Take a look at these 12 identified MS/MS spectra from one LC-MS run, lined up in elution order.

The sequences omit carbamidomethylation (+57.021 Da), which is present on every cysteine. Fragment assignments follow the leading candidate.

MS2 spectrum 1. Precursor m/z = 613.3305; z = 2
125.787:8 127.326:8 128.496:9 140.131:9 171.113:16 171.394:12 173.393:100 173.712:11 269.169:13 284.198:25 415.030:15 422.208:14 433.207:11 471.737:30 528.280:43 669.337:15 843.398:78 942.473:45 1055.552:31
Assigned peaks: 433.207 y3 | 669.337 y5 | 843.398 y7 | 422.208 y7^2 | 942.473 y8 | 471.737 y8^2 | 1055.552 y9 | 528.280 y9^2 | 171.113 b2 | 284.198 b3
Likeliest peptide: AVIVSSHVEER (0.99)

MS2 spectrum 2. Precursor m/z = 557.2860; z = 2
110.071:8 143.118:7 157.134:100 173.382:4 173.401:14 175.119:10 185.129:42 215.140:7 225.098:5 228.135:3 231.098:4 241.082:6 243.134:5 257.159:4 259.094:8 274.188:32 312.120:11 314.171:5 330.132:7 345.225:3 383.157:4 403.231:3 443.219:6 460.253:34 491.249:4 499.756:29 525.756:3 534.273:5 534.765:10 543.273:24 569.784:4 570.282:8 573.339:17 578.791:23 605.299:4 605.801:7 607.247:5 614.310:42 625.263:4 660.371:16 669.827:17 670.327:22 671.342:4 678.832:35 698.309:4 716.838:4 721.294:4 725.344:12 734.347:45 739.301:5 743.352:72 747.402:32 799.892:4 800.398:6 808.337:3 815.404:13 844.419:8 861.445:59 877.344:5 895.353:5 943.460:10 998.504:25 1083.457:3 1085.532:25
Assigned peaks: 175.119 y1 | 345.225 y3 | 460.253 y4 | 671.342 y6 | 815.404 y8 | 943.460 y10 | 228.135 b3 | 143.118 a2
Likeliest peptide: GLGAGSNPDIGR (0.90)
Another precursor seems to contribute: ALEEAASHNSSIGEVR (3+, m/z 557.28): 185.129 b2 | 274.188 y2 | 314.171 b3 | 403.231 y3 | 573.339 y5 | 660.371 y6 | 747.402 y7 | 861.445 y8 | 998.504 y9 | 1085.532 y10

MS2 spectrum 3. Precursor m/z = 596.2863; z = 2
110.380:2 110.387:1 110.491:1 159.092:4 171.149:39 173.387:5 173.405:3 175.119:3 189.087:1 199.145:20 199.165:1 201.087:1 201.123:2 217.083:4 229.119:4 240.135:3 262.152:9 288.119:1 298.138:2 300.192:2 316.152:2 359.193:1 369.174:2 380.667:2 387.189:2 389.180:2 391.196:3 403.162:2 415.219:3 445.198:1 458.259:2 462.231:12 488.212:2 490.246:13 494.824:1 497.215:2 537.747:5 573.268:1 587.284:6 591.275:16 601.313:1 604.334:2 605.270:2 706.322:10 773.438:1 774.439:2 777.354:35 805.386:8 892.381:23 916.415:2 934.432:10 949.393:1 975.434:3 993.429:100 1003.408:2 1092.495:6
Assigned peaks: 175.119 y1 | 262.152 y2 | 391.196 y3 | 462.231 y4 | 591.275 y5 | 777.354 y6 | 389.180 y6^2 | 892.381 y7 | 993.429 y8 | 497.215 y8^2 | 1092.495 y9 | 199.145 b2 | 300.192 b3 | 415.219 b4 | 573.268 y5-H2O | 380.667 y6-NH3^2 | 488.212 y8-H2O^2 | 537.747 y9-H2O^2 | 171.149 a2 | 587.284 prec-H2O^2 | 189.087 int(TD-CO) | 201.087 int(EA) | 201.123 int(VT) | 217.083 int(TD) | 288.119 int(AES) | 298.138 int(VTD-H2O) | 316.152 int(VTD) | 403.162 int(TDW) | 159.092 Imm-W
Likeliest peptide: VVTDWEAESR (0.99)

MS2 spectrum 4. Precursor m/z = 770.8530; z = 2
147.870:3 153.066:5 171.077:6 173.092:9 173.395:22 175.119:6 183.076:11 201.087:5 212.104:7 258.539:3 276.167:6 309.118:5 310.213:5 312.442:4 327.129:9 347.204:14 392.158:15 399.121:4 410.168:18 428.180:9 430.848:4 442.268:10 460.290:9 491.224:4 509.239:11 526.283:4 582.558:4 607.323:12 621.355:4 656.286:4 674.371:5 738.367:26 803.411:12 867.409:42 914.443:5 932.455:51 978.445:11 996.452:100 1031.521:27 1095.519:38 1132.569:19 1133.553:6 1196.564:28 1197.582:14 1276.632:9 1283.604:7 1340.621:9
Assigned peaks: 175.119 y1 | 276.167 y2 | 347.204 y3 | 460.290 y4 | 607.323 y5 | 738.367 y6 | 867.409 y7 | 996.452 y8 | 1095.519 y9 | 1196.564 y10 | 1283.604 y11 | 1340.621 y12 | 201.087 b2 | 674.371 y6-CH4SO | 803.411 y7-CH4SO | 932.455 y8-CH4SO | 978.445 y8-H2O | 1031.521 y9-CH4SO | 1132.569 y10-CH4SO | 1276.632 y12-CH4SO | 183.076 b2-H2O | 327.129 b4-H2O | 428.180 b5-H2O | 656.286 b7-H2O | 173.092 a2
Likeliest peptide: EAGSTVEEMM[+15.9949]IATR (0.95)

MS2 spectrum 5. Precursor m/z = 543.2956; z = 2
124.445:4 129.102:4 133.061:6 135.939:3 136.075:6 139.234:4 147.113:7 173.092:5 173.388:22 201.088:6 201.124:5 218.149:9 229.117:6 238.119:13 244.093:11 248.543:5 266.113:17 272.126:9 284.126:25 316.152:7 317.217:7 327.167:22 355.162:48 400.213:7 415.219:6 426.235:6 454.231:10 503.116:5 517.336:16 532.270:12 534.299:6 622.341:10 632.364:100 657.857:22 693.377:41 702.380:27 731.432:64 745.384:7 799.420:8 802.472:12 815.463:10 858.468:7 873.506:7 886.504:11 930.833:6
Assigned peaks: 147.113 y1 | 218.149 y2 | 317.217 y3 | 517.336 y5 | 632.364 y6 | 731.432 y7 | 802.472 y8 | 873.506 y9 | 284.126 b3 | 355.162 b4 | 454.231 b5 | 129.102 y1-H2O | 201.124 y2-NH3 | 266.113 b3-H2O | 327.167 a4 | 426.235 a5 | 173.092 int(TA) | 316.152 int(VDT) | 415.219 int(VDTV)
Likeliest peptide: [-17.0265]-QTAAVDTVVAK (0.99)

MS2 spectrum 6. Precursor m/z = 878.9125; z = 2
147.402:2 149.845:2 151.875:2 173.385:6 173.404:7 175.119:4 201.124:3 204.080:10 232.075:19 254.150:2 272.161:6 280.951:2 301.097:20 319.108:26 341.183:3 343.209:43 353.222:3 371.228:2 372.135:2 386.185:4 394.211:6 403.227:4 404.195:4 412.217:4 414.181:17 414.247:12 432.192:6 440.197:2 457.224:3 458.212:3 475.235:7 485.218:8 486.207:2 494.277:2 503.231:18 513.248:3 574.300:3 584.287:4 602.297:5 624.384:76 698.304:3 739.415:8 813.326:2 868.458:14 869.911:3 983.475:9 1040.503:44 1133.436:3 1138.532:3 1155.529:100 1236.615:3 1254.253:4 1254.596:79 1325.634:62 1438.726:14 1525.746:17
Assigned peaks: 175.119 y1 | 343.209 y3 | 414.247 y4 | 624.384 y6 | 739.415 y7 | 868.458 y8 | 983.475 y9 | 1040.503 y10 | 1155.529 y11 | 1254.596 y12 | 1325.634 y13 | 1438.726 y14 | 1525.746 y15 | 232.075 b2 | 319.108 b3 | 432.192 b4 | 503.231 b5 | 602.297 b6 | 1133.436 b11 | 301.097 b3-H2O | 414.181 b4-H2O | 485.218 b5-H2O | 584.287 b6-H2O | 204.080 a2 | 404.195 a4 | 475.235 a5 | 574.300 a6 | 869.911 prec-H2O^2 | 201.124 int(SL) | 254.150 int(ASL-H2O) | 272.161 int(ASL) | 371.228 int(SLAV)
Likeliest peptide: CASLAVDGDEDPLAPAR (0.99)

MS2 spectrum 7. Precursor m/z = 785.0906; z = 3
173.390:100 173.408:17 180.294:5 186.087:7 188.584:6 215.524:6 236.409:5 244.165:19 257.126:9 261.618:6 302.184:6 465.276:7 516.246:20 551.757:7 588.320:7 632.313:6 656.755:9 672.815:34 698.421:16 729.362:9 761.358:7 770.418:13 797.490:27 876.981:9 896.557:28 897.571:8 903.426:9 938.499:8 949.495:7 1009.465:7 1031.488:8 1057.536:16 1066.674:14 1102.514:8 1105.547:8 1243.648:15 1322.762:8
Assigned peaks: 244.165 y2 | 698.421 y7 | 797.490 y8 | 896.557 y9 | 1066.674 y11 | 1322.762 y14 | 632.313 b7 | 761.358 b8 | 903.426 b10 | 1031.488 b12 | 1102.514 b13 | 257.126 int(AAN)
Likeliest peptide: VVGSM[+15.9949]AAEAAGAAANGLVVANGVIPK (0.90)

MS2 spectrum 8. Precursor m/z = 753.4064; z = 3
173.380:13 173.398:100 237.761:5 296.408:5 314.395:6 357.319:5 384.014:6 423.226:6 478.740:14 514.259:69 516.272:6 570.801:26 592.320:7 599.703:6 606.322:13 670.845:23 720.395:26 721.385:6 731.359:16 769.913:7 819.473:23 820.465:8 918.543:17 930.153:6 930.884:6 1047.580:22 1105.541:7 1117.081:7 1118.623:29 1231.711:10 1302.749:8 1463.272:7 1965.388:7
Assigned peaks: 720.395 y6 | 819.473 y7 | 918.543 y8 | 1047.580 y9 | 1118.623 y10 | 1231.711 y11 | 1302.749 y12 | 516.272 b5 | 731.359 b7 | 478.740 b9^2 | 514.259 b10^2 | 570.801 b11^2 | 606.322 b12^2 | 670.845 b13^2 | 769.913 b15^2
Likeliest peptide: HGAHLTNPQALAEVVVQQFAK (0.90)

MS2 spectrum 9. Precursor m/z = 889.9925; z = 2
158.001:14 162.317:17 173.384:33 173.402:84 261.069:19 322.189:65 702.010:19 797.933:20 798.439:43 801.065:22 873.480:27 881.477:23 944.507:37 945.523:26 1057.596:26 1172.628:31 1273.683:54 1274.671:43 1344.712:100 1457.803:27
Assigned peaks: 873.480 y9 | 944.507 y10 | 1057.596 y11 | 1172.628 y12 | 1273.683 y13 | 1344.712 y14 | 1457.803 y15 | 797.933 y16^2 | 322.189 b3 | 881.477 prec-NH3^2
Likeliest peptide: LAHLATDIATLAEGLGGR (0.90)

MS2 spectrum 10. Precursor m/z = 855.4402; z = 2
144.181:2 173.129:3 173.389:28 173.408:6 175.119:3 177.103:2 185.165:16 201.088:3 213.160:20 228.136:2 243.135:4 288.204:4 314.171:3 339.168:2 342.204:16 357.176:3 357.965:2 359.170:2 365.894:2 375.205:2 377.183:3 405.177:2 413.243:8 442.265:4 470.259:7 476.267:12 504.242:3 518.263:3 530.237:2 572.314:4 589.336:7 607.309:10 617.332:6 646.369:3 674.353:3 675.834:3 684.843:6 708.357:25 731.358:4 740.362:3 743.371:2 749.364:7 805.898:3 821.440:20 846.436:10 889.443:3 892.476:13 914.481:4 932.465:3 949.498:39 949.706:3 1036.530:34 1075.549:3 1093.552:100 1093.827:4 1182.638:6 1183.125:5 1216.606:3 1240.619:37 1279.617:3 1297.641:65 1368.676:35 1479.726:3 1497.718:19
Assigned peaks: 175.119 y1 | 288.204 y2 | 476.267 y4 | 607.309 y5 | 708.357 y6 | 821.440 y7 | 892.476 y8 | 949.498 y9 | 1036.530 y10 | 1093.552 y11 | 1240.619 y12 | 1297.641 y13 | 1368.676 y14 | 684.843 y14^2 | 1497.718 y15 | 749.364 y15^2 | 213.160 b2 | 342.204 b3 | 413.243 b4 | 470.259 b5 | 617.332 b6 | 674.353 b7 | 889.443 b10 | 932.465 y9-NH3 | 1075.549 y11-H2O | 675.834 y14-H2O^2 | 740.362 y15-H2O^2 | 743.371 b8-H2O | 1216.606 b13-H2O | 185.165 a2 | 442.265 a5 | 589.336 a6 | 846.436 prec-H2O^2 | 201.088 int(EA) | 243.135 int(LE) | 314.171 int(LEA) | 405.177 int(EAGF)
Likeliest peptide: VLEAGFGSGALTMGMLR (0.99)

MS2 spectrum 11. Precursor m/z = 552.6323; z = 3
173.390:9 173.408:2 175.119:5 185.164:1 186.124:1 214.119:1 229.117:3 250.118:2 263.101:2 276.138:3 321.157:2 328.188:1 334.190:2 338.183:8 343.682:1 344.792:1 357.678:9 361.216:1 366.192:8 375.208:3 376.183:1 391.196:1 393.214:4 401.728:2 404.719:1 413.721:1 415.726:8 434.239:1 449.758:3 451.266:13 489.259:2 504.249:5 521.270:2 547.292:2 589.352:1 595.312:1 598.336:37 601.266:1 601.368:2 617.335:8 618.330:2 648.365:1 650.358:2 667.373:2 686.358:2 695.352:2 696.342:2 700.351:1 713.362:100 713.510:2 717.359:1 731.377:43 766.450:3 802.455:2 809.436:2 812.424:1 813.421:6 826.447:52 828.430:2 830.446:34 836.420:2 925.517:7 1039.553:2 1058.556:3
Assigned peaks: 175.119 y1 | 338.183 y2 | 451.266 y3 | 598.336 y4 | 713.362 y5 | 826.447 y6 | 925.517 y7 | 1039.553 y8 | 276.138 b2 | 375.208 b3 | 504.249 b4 | 617.335 b5 | 731.377 b6 | 366.192 b6^2 | 830.446 b7 | 415.726 b7^2 | 1058.556 b9 | 321.157 y2-NH3 | 434.239 y3-NH3 | 695.352 y5-H2O | 696.342 y5-NH3 | 404.719 y6-H2O^2 | 357.678 b6-NH3^2 | 766.450 b7-CH4SO | 813.421 b7-NH3 | 521.270 b9-NH3^2 | 802.455 a7 | 186.124 int(NV-CO) | 214.119 int(NV) | 229.117 int(VE) | 263.101 int(DF) | 328.188 int(VLD)
Likeliest peptide: M[+15.9949]KVELNVLDFLYR (0.99)

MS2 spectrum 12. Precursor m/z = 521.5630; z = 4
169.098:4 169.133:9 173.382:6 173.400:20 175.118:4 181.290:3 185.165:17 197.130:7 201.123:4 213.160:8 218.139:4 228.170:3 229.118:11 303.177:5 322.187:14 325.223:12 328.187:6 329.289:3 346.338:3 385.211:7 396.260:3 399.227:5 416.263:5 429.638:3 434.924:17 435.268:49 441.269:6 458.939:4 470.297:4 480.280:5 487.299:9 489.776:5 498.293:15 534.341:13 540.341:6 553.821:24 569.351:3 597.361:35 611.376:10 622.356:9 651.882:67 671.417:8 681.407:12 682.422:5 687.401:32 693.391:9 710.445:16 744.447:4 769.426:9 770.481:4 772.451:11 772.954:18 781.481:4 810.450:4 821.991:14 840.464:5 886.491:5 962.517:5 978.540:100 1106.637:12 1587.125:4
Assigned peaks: 175.118 y1 | 322.187 y2 | 435.268 y3 | 218.139 y3^2 | 534.341 y4 | 681.407 y5 | 810.450 y6 | 978.540 y8 | 489.776 y8^2 | 1106.637 y9 | 553.821 y9^2 | 651.882 y11^2 | 434.924 y11^3 | 687.401 y12^2 | 772.451 y14^2 | 821.991 y15^2 | 213.160 b2 | 441.269 b4 | 540.341 b5 | 597.361 b6 | 710.445 b7 | 781.481 b8 | 185.165 a2 | 169.098 int(AP) | 169.133 int(PV-CO) | 197.130 int(PV) | 201.123 int(VE-CO) | 228.170 int(VK) | 229.118 int(VE) | 325.223 int(PVK) | 328.187 int(VVE) | 385.211 int(VEVG) | 396.260 int(APVK) | 399.227 int(EVGI) | 622.356 int(PVKPAE) | 772.954 y14^2 iso1
Likeliest peptide: LVVEVGIAPVKPAEFVIFR (0.99)
Another precursor seems to contribute: GQGALDHLVALALAGR (3+, m/z 521.30): 303.177 y3 | 416.263 y4 | 487.299 y5 | 671.417 y7

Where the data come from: Material from Ferrimicrobium acidiphilum DSM 19497 was analysed. Recorded for this sample: run type: fraction series; strain: DSM 19497; material: cells; fraction: basic reverse phase fraction 04. The enzyme used for digestion was trypsin. Fragmentation by HCD; spectra measured on Orbitrap Fusion.